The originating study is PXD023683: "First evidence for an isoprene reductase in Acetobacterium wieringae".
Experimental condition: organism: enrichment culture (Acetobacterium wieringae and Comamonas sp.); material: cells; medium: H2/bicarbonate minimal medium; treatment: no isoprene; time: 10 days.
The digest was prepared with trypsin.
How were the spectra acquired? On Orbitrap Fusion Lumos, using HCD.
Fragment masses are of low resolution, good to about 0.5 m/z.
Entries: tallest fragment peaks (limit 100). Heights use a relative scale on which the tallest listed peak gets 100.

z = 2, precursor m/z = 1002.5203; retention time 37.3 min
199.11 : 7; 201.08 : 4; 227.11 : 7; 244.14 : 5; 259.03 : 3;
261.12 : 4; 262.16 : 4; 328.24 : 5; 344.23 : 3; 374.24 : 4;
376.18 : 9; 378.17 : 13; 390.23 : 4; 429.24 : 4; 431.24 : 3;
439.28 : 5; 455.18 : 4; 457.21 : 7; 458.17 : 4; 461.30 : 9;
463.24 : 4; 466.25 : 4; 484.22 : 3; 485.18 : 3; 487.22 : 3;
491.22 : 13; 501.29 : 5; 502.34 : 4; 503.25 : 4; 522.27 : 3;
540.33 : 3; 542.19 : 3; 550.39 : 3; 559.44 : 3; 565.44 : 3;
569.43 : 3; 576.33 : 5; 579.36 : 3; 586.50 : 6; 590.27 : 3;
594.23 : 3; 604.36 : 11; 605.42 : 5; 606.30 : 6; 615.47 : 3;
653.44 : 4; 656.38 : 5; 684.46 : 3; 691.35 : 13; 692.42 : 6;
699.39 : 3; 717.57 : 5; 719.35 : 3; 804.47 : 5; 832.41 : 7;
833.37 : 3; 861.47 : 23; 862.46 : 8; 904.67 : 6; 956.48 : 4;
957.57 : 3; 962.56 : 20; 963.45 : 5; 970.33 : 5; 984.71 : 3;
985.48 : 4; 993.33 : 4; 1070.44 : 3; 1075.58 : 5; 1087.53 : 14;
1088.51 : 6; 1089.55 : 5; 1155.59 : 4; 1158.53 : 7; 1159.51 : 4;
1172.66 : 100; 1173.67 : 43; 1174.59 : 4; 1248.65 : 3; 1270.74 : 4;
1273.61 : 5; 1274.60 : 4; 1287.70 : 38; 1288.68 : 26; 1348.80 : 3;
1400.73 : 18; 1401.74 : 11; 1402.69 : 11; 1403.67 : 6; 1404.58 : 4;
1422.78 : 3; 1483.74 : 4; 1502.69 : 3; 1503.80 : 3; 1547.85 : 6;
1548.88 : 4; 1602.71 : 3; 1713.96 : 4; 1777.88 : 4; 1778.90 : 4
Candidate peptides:
1. IITEM(ox)IDPLTGITEAQSR - 99%
PTMs: oxidation on M5
Chemical formula: C85H146N22O31S
Mass error: +0.8 ppm
Order taken from the database: G11-I12, S17-R18
Peak labels:
262.16	y2 +SR
390.23	y3 +Q
461.30	y4 +A
590.27	y5 +E
691.35	y6 +T
861.47	y8 +GI
962.56	y9 +T
1075.58	y10 +L
1172.66	y11 +P
1287.70	y12 +D
1400.73	y13 +I
1547.85	y14 +M(ox)
1777.88	y16 +TE
227.11	b2 +II
328.24	b3 +T
457.21	b4 +E
604.36	b5 +M(ox)
832.41	b7 +ID
244.14	y2-H2O
1155.59	y11-NH3
1270.74	y12-NH3
439.28	b4-H2O
699.39	b6-H2O
199.11	a2
429.24	a4
576.33	a5
605.42	b5 13C
692.42	y6 13C
833.37	b7 13C
862.46	y8 13C
963.45	y9 13C
1173.67	y11 13C
1288.68	y12 13C
1401.74	y13 13C
1548.88	y14 13C
1778.90	y16 13C